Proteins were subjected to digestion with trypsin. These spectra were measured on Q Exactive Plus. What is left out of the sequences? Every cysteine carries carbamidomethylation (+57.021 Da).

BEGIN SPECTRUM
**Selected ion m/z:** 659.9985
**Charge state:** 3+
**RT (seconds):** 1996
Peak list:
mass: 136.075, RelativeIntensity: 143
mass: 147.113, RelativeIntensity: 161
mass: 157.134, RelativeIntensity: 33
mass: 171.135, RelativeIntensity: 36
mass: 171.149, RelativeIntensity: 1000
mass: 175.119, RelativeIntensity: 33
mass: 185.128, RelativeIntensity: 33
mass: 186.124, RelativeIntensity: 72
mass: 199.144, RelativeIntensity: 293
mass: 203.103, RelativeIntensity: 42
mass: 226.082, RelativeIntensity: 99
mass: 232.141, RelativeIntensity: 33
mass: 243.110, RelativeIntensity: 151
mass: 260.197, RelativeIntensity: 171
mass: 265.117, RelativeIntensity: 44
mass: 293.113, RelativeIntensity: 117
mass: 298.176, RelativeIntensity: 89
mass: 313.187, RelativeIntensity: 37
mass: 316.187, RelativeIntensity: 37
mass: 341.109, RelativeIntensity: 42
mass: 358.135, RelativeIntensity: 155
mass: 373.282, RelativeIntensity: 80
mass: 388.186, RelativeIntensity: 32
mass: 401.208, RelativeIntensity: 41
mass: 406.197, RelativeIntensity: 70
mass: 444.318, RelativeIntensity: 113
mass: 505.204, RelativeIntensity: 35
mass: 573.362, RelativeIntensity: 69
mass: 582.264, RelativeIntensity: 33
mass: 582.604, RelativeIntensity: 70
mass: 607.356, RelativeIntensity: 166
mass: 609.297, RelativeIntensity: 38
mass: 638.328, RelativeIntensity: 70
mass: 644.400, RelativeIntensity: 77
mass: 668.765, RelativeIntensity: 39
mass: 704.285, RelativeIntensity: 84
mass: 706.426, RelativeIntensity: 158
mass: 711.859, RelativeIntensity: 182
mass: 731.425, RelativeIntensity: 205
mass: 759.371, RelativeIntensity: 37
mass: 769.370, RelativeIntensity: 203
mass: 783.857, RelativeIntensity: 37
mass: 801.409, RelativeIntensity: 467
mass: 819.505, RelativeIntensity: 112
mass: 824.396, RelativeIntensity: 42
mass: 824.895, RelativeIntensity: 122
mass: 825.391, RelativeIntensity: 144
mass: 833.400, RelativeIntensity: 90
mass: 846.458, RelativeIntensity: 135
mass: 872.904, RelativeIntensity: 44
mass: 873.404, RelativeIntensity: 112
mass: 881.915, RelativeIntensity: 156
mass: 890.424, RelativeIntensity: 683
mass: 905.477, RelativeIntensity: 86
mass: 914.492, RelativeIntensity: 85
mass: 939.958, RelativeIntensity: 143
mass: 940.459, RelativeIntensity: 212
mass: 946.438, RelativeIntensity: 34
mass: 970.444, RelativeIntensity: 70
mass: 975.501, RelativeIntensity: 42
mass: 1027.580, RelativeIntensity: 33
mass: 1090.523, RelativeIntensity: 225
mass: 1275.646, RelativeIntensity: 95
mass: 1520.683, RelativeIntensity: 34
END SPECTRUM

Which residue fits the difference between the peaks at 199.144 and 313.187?
The gap equals 114.043 and corresponds to asparagine (N), which has a residue mass of 114.043.

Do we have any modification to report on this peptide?
No, none to report.

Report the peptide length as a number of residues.
18 residues in total.

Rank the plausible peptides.
VVNQDFGKDEDSAEALLK (prob. 0.99)

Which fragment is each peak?
- a2, 171.149
- y16^2, 890.424
- b2, 199.144
- y10, 1090.523
- y17^2+i, 940.459
- y7, 731.425
- y14^2, 769.370
- y13^2, 711.859
- y2, 260.197
- y1, 147.113
- y16-NH3^2, 881.915
- NQD internal, 358.135
- NQ internal, 243.110
- y15-NH3^2+i, 825.391
- y17^2, 939.958
- y8, 846.458
- y15-NH3^2, 824.895
- y4, 444.318
- y12, 1275.646
- y15^2, 833.400
- y3, 373.282
- y6, 644.400
- GK internal, 186.124
- y12^2, 638.328
- y5, 573.362
- y15-H2O^2, 824.396
- y9, 975.501
- b3, 313.187
- NQDF internal, 505.204
- AL-CO internal, 157.134
- AL internal, 185.128